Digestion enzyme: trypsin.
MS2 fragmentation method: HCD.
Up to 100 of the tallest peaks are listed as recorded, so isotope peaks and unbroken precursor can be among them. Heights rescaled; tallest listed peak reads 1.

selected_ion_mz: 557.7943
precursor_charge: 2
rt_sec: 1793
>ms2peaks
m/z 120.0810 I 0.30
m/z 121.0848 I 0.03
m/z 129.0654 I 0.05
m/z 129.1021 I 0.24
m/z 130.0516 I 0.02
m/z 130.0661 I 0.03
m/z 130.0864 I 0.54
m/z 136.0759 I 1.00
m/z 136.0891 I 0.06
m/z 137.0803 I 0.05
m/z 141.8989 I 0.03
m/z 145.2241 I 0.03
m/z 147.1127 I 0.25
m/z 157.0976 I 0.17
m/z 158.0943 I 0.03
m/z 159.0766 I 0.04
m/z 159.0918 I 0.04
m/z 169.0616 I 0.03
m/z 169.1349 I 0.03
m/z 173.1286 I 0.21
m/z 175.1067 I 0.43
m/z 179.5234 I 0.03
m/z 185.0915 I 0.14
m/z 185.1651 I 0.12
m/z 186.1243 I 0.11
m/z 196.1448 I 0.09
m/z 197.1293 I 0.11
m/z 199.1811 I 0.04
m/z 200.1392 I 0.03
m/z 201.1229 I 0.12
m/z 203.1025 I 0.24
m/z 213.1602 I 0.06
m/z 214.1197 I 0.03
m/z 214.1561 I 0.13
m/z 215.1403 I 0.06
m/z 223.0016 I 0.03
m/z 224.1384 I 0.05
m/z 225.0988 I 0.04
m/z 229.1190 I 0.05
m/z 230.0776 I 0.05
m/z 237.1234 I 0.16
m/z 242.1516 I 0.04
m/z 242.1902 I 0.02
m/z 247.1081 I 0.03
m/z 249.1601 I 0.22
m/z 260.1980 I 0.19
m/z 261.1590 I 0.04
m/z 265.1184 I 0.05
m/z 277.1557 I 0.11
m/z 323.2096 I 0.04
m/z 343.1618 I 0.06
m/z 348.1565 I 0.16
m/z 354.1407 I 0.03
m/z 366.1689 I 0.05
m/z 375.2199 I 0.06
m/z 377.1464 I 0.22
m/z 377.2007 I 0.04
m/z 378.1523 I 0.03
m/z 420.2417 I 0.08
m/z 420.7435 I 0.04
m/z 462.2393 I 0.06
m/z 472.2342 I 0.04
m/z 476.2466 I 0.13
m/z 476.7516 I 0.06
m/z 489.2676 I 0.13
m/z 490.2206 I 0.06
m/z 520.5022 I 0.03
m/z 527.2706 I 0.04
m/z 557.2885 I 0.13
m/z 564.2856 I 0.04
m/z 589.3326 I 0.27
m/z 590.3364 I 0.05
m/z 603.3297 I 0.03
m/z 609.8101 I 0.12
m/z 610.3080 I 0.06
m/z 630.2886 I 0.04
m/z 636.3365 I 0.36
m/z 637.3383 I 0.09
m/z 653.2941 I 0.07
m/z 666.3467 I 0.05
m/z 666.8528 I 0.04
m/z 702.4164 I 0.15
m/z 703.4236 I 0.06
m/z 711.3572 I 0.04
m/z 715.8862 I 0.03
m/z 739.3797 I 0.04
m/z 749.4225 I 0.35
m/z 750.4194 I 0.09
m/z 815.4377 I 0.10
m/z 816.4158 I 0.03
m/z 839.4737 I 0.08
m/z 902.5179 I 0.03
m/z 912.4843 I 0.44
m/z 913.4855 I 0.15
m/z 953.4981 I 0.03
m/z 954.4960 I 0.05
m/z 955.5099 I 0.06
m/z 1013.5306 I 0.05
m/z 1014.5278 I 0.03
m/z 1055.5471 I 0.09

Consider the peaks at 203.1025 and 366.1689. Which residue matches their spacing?
A gap of 163.0664 fits tyrosine (Y), residue mass 163.0633.

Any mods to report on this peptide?
Modifications to report: none.

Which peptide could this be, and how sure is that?
TTYLFNDIK
Certainty: high, 99%

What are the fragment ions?
immonium F = 120.08, immonium F 13C = 121.08, y1-H2O = 129.10, y1-NH3 = 130.09, immonium Y = 136.08, immonium Y 13C = 137.08, y1 = 147.11, a2 = 175.11, b2-H2O = 185.09, internal DI-CO = 201.12, b2 = 203.10, internal DI = 229.12, internal ND = 230.08, internal TY-CO = 237.12, internal TY-H2O = 247.11, internal YL-CO = 249.16, y2 = 260.20, internal LF = 261.16, internal TY = 265.12, internal YL = 277.16, internal NDI = 343.16, b3-H2O = 348.16, b3 = 366.17, y3 = 375.22, internal FND = 377.15, internal FND 13C = 378.15, y4-NH3 = 472.23, y4 = 489.27, y5 = 636.34, y5 13C = 637.34, y6 = 749.42, y6 13C = 750.42, y7 = 912.48, y7 13C = 913.49, y8 = 1013.53, y8 13C = 1014.53
Further peaks fit a co-eluting peptide: QIVLYTDHIITAER/3 at m/z 557.97, with b2 = 242.15, y4 = 476.25, y5 = 589.33, y6 = 702.42, y7 = 839.47, y8 = 954.50, y9 = 1055.55